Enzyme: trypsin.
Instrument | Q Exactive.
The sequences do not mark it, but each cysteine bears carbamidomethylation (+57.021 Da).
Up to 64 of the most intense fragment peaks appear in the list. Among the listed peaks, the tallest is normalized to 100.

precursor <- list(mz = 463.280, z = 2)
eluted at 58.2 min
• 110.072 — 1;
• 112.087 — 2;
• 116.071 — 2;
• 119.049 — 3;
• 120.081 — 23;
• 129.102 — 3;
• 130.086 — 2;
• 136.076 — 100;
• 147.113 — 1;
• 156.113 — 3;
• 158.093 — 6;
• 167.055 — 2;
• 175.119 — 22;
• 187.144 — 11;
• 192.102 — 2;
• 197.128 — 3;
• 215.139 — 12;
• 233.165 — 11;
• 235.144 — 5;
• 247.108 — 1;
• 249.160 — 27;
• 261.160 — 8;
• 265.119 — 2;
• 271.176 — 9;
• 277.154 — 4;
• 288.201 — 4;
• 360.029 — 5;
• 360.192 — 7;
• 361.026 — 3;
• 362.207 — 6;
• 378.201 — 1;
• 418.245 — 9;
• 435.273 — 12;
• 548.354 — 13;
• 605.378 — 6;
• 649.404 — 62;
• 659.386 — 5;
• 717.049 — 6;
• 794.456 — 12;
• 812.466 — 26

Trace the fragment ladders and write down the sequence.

The precursor appears at m/z 463.280 with charge 2+; its neutral mass is 924.545 Da.

The y-ion series, read from the C-terminus, with a start of 19.018 (water plus a proton):
y1 175.119: +156.101 = R
y2 288.201: +113.082 = L/I
y3 435.273: +147.072 = F
y4 548.354: +113.081 = L/I
y5 649.404: +101.050 = T
y6 812.466: +163.062 = Y
Mass difference, last y ion to MH+: 113.09 = L/I

With a proton (1.007) as the starting point, the b ladder from the N-terminus reads:
b2 277.154: +276.147 = a gap (could be L/I + Y, in either order)
b3 378.201: +101.047 = T

Result: IYTLFLR, 924.543 Da (calculated). The ladders do not distinguish L from I.

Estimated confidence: firm
Peak identities: 136.076 = Y immonium; 649.404 = y5; 249.160 = a2; 812.466 = y6; 120.081 = F immonium; 175.119 = y1; 548.354 = y4; 794.456 = y6-H2O; 215.139 = TL internal; 435.273 = y3; 233.165 = LF-CO internal; 187.144 = TL-CO internal; 418.245 = y3-NH3; 271.176 = y2-NH3; 261.160 = LF internal; 360.192 = b3-H2O; 362.207 = TLF internal; 158.093 = y1-NH3; 277.154 = b2; 288.201 = y2; 197.128 = TL-H2O internal; 112.087 = R-NH3 immonium; 265.119 = YT internal; 378.201 = b3; 247.108 = YT-H2O internal